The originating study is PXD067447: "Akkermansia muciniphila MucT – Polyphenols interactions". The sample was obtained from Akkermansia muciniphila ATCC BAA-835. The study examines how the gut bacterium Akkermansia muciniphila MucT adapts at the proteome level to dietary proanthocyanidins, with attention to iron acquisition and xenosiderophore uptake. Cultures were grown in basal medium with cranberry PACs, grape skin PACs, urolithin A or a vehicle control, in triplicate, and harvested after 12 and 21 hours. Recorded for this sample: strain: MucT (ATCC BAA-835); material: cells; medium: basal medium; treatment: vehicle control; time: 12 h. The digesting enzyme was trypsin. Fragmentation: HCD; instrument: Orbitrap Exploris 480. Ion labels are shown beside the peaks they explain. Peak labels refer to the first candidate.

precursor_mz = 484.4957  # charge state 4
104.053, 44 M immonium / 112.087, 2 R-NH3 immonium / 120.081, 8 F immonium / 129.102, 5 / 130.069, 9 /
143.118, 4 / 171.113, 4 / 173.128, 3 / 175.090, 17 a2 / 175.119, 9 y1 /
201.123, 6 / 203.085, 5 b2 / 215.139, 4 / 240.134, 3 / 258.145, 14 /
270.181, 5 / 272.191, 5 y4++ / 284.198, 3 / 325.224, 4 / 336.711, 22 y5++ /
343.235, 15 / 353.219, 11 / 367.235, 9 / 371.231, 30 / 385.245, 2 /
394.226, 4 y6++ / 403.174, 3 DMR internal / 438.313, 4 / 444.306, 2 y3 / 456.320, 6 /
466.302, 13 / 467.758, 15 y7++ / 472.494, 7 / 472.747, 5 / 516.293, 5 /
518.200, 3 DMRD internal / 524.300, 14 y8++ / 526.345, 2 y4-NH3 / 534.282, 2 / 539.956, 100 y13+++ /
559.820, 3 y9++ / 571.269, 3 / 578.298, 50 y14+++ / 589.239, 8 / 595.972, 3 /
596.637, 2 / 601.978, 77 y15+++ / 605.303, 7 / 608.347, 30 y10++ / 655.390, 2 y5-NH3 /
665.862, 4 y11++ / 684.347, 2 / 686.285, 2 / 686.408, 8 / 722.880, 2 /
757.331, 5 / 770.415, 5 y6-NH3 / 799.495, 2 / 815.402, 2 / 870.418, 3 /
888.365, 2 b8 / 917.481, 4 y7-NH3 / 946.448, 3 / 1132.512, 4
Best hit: MADMRDPAIFDEVLRR (prob. 99%)
Molecular formula: C82H135N25O25S2; Monoisotopic mass: 1933.9502 Da; Mass error: +1.8 ppm; Explained intensity: 65%; Bonds covered: 13 of 15; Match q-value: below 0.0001; Residues whose order the peaks leave open: M4-R5, L14-R15